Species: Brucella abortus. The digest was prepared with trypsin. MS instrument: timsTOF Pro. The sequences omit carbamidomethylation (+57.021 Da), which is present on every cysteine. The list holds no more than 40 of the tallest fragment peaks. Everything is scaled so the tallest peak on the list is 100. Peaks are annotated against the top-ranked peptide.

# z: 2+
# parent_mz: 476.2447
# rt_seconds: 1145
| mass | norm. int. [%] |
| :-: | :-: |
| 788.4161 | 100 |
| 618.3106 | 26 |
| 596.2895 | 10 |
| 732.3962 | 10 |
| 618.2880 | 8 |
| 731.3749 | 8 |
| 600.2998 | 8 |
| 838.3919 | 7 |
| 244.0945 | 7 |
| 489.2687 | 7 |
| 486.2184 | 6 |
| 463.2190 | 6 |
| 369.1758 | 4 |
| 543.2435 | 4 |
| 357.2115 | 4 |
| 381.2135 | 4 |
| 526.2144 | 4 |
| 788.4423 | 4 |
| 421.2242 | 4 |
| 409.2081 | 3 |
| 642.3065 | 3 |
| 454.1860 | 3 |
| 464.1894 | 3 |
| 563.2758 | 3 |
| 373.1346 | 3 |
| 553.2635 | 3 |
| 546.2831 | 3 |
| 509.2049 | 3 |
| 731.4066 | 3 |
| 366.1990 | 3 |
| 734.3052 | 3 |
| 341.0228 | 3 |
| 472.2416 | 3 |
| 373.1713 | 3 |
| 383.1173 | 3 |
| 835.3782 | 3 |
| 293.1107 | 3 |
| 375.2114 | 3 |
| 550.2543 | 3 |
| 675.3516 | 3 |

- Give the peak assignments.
    489.2687 y4
  618.3106 y5
  366.1990 y6++
  788.4161 y7
  463.2190 b4
  357.2115 y3-H2O
  472.2416 y4-NH3
  600.2998 y5-H2O
  244.0945 internal EN
  373.1346 internal ENE
  486.2184 internal LENE

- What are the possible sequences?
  {"YGLENEVK": "high, 99%"}

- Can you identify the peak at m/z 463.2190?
  The ion at m/z 463.2190 is b4, corresponding to the first 4 residues (YGLE), charge 1+.

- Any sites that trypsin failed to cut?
  None.

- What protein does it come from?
  Xylose isomerase (xylA, Q57EI4), residues 256 to 263.

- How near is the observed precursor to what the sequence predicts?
  Since the calculated m/z is 476.2427, the error works out to +4.1 ppm.